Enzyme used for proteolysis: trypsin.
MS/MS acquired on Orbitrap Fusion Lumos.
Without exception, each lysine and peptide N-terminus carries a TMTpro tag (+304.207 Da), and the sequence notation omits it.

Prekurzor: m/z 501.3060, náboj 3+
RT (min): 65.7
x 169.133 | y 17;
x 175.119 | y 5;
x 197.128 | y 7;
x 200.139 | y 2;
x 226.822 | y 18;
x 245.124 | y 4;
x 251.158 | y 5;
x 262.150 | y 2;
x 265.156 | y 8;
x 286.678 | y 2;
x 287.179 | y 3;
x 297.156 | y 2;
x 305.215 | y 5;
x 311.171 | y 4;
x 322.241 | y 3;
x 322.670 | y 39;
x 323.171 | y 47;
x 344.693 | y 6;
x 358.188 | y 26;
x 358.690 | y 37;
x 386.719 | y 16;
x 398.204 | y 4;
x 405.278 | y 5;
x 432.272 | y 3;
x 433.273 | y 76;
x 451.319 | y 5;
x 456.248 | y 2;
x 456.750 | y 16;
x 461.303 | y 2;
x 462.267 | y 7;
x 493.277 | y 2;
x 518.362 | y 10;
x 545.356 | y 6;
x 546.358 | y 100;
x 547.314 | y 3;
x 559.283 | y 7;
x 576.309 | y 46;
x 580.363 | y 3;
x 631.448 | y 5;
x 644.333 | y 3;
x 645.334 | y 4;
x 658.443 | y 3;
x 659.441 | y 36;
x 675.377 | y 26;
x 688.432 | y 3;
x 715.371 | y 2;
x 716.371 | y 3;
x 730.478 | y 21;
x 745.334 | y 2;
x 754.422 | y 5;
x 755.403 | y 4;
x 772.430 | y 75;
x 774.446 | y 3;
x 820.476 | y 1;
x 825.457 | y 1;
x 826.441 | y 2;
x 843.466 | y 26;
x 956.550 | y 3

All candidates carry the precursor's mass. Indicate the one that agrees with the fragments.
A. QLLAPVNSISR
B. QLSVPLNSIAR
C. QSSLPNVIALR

Option A, QLLAPVNSISR. Count the b and y ions that match: 13 for A, 4 for B and 2 for C.

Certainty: 0.99
Marked peaks: {"175.119": "y1", "262.150": "y2", "462.267": "y4", "576.309": "y5", "675.377": "y6", "772.430": "y7", "386.719": "y7^2", "843.466": "y8", "956.550": "y9", "433.273": "b1", "546.358": "b2", "659.441": "b3", "730.478": "b4", "245.124": "y2-NH3", "559.283": "y5-NH3", "754.422": "y7-H2O", "755.403": "y7-NH3", "825.457": "y8-H2O", "826.441": "y8-NH3", "405.278": "a1", "518.362": "a2", "631.448": "a3", "169.133": "int PV-CO", "197.128": "int PV", "311.171": "int PVN", "398.204": "int PVNS", "305.215": "cleaved tag"}